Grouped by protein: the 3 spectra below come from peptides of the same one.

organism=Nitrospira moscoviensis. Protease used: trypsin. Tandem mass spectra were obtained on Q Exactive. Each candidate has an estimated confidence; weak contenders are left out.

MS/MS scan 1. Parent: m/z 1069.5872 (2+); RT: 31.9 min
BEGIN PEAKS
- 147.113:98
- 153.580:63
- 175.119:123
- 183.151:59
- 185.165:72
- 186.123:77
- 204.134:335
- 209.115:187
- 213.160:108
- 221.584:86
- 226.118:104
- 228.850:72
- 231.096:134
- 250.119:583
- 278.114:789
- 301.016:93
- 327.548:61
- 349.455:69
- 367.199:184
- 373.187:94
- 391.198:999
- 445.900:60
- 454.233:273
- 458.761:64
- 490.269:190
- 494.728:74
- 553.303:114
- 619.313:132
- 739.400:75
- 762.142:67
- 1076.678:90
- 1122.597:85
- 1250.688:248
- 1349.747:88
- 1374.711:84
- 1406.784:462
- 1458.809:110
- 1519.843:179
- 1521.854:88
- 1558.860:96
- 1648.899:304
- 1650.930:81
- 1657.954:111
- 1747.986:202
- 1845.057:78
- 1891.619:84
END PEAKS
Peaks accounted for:
147.113 y(1)
204.134 y(2)
367.199 y(3)
454.233 y(4)
553.303 y(5)
739.400 y(7)
1250.688 y(12)
1349.747 y(13)
1406.784 y(14)
1519.843 y(15)
1648.899 y(16)
1747.986 y(17)
278.114 b(2)
391.198 b(3)
490.269 b(4)
619.313 b(5)
186.123 y(2)-H2O
373.187 b(3)-H2O
250.119 a(2)
185.165 internal-LV-CO
213.160 internal-LV
Ranked matches: {"NYLVELGVGANRLSVVSYGK": "secure"}

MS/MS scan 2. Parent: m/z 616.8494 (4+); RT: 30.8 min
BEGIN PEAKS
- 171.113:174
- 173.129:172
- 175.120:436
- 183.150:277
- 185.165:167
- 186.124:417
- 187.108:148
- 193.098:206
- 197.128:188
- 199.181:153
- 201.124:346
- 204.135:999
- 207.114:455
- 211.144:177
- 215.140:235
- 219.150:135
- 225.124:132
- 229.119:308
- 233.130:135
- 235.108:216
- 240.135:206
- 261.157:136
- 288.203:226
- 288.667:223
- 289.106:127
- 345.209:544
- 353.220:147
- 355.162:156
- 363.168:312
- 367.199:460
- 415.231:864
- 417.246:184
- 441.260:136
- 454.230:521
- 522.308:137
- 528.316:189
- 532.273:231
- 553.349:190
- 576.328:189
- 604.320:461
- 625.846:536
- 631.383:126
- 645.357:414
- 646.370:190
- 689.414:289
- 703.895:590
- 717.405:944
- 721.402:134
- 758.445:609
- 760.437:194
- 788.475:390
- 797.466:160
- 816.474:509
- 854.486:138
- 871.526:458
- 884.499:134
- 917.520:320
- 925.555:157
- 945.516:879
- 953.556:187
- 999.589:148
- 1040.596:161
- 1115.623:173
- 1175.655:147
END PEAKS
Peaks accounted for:
204.135 y(2)
367.199 y(3)
454.230 y(4)
625.846 y(12) 2+
703.895 y(14) 2+
760.437 y(15) 2+
171.113 b(2)
441.260 b(4)
604.320 b(5)
717.405 b(6)
816.474 b(7)
945.516 b(8)
1115.623 b(10)
186.124 y(2)-H2O
187.108 y(2)-NH3
1175.655 y(11)-H2O
1040.596 b(9)-H2O
854.486 b(16)-H2O 2+
576.328 a(5)
689.414 a(6)
788.475 a(7)
917.520 a(8)
Ranked matches: {"AVRNYLVELGVGANRLSVVSYGK": "secure"}

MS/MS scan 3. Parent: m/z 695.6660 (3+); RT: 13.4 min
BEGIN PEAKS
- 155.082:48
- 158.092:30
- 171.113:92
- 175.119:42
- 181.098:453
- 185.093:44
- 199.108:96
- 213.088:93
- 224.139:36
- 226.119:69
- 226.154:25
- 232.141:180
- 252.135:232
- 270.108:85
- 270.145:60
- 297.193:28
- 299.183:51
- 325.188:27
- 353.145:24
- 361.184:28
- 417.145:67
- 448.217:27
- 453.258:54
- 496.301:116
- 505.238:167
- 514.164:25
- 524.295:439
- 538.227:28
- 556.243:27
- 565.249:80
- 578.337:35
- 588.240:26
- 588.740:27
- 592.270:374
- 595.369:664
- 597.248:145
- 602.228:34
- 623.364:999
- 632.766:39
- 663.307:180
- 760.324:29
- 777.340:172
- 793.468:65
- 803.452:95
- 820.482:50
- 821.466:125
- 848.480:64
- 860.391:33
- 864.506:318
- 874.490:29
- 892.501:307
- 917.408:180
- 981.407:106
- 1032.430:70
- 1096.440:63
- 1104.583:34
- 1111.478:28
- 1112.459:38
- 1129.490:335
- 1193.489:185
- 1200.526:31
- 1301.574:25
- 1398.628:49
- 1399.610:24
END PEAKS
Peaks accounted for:
175.119 y(1)
232.141 y(2)
361.184 y(3)
181.098 y(3) 2+
448.217 y(4)
505.238 y(5)
592.270 y(6)
663.307 y(7)
981.407 y(10)
1096.440 y(11)
1193.489 y(12)
597.248 y(12) 2+
632.766 y(13) 2+
299.183 b(3)
453.258 b(5)
524.295 b(6)
623.364 b(7)
821.466 b(9)
892.501 b(10)
1104.583 b(12)
158.092 y(1)-NH3
760.324 y(8)-NH3
860.391 y(9)-CH4SO
917.408 y(10)-CH4SO
1032.430 y(11)-CH4SO
1129.490 y(12)-CH4SO
565.249 y(12)-CH4SO 2+
588.240 y(12)-H2O 2+
588.740 y(12)-NH3 2+
1200.526 y(13)-CH4SO
1301.574 y(14)-CH4SO
1398.628 y(15)-CH4SO
803.452 b(9)-H2O
874.490 b(10)-H2O
496.301 a(6)
595.369 a(7)
793.468 a(9)
864.506 a(10)
155.082 internal-PG
171.113 internal-AV
185.093 internal-PD-CO
199.108 internal-PT
213.088 internal-PD
226.119 internal-APG
252.135 internal-PTA-H2O
270.108 internal-PDG
270.145 internal-PTA
325.188 internal-PGAV
417.145 internal-PDGM[Oxidation]
602.228 internal-PDGM[Oxidation]NA
Ranked matches: {"RAAPGAVPTAPDGM[Oxidation]NASGSEGR": "secure"}

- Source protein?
  Peptidoglycan-associated protein (pal, A0A0K2GHI3).

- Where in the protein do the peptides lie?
  RAAPGAVPTAPDGMNASGSEGR (45-66), AVRNYLVELGVGANRLSVVSYGK (197-219), NYLVELGVGANRLSVVSYGK (200-219).

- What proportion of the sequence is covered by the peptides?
  The covered part amounts to 45 of 246 residues (18%).